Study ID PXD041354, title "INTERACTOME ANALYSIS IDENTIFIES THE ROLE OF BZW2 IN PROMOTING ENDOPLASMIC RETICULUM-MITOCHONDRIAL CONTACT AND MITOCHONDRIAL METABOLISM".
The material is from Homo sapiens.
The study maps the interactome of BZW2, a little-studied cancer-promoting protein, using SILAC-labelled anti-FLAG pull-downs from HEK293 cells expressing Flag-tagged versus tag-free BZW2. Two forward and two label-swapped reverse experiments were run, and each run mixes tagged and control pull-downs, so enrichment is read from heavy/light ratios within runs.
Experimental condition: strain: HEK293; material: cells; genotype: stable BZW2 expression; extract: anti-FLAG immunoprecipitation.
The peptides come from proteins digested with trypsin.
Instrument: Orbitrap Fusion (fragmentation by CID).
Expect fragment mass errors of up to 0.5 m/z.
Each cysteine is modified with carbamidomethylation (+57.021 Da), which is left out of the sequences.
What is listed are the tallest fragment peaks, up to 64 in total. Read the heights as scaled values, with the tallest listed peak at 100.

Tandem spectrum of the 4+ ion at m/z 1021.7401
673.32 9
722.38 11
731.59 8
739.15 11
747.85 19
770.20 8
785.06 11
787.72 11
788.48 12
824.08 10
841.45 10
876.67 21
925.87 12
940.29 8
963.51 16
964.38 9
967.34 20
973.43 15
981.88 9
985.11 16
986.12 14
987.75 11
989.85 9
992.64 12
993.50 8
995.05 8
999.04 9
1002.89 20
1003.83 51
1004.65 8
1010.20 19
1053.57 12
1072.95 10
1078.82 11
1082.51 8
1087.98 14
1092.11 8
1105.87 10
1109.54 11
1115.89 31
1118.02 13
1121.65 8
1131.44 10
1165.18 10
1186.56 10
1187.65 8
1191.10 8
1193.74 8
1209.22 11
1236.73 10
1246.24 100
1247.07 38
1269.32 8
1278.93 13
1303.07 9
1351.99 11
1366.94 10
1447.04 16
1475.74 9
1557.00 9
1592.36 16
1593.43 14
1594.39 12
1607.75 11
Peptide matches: no peptide assigned
Measured neutral mass: 4082.931 Da